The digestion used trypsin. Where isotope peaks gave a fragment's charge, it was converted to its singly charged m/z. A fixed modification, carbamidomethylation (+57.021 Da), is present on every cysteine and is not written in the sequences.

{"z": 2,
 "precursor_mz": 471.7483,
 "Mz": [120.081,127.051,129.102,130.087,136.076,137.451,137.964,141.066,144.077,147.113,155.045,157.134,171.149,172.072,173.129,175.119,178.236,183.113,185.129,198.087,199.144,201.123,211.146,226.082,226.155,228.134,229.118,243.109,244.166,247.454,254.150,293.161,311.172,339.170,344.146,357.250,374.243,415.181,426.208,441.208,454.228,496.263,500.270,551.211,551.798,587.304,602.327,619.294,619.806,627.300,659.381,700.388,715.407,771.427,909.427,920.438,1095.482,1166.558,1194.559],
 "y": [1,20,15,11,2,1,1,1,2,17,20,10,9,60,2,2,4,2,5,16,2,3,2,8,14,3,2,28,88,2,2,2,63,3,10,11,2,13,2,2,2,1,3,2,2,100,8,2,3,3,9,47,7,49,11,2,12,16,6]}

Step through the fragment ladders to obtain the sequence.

The precursor m/z of 471.7483 at charge 2+ translates to a neutral mass of 941.482 Da.

Reading the y ions from the C-terminus, with water plus a proton (19.018) as the start:
y1 147.113: +128.095 = K
y2 244.166: +97.053 = P
y3 357.250: +113.084 = L/I
y5 587.304: +230.054 = a gap consistent with D + D
y6 700.388: +113.084 = L/I
y7 771.427: +71.039 = A
Mass difference, last y ion to MH+: 171.06 = possibly G + N (order not shown)

b series (read from the N-terminus; start 1.007, a proton):
b2 172.072: +171.065 = possibly G + N (order not shown)
b3 243.109: +71.037 = A

Together the steps give (171.065 Da)AL(230.054 Da)LPK, with each open stretch written as its mass. I and L are not distinguished.

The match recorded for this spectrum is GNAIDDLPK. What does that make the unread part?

GN accounts for the 171.065 gap (calc. 171.064).
DD accounts for the 230.054 gap (calc. 230.054).
The peptide's calculated mass is 941.482 Da.

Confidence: 99%
Assignments: y1 (147.113), y2 (244.166), y3 (357.250), y5 (587.304), y6 (700.388), y7 (771.427), b2 (172.072), b3 (243.109), y1-H2O (129.102), y1-NH3 (130.087), y2-H2O (226.155), b2-NH3 (155.045), b3-NH3 (226.082), b4-NH3 (339.170), a2 (144.077), int. AI-CO (157.134), int. AI (185.129), int. ID-CO (201.123), int. LP (211.146), int. ID (229.118), int. IDD (344.146), int. AIDD (415.181)